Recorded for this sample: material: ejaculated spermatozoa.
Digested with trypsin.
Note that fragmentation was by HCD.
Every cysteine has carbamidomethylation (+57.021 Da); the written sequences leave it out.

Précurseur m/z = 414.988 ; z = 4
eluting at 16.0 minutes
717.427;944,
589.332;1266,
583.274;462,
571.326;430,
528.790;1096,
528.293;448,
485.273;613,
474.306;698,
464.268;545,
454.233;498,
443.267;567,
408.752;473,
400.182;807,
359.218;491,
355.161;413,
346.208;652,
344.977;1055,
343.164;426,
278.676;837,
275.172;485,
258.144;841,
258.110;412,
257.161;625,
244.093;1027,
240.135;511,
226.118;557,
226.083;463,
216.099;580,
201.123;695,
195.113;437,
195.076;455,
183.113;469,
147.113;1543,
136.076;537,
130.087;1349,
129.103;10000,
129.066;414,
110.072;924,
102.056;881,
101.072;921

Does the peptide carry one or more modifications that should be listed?
No.

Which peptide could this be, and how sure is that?
IKNEVQEVKDKAQK
Assignment confidence: 99%

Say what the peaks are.
147.113 y_1 +K, 275.172 y_2 +Q, 346.208 y_3 +A, 474.306 y_4 +K, 589.332 y_5 +D, 717.427 y_6 +K, 359.218 y_6++, 408.752 y_7++ +V, 485.273 b_4, 129.103 y_1-H2O, 130.087 y_1-NH3, 257.161 y_2-H2O, 258.144 y_2-NH3, 571.326 y_5-H2O, 464.268 y_8-H2O++, 528.293 y_9-H2O++, 528.790 y_9-NH3++, 343.164 internal NEV, 101.072 imm. Q, 102.056 imm. E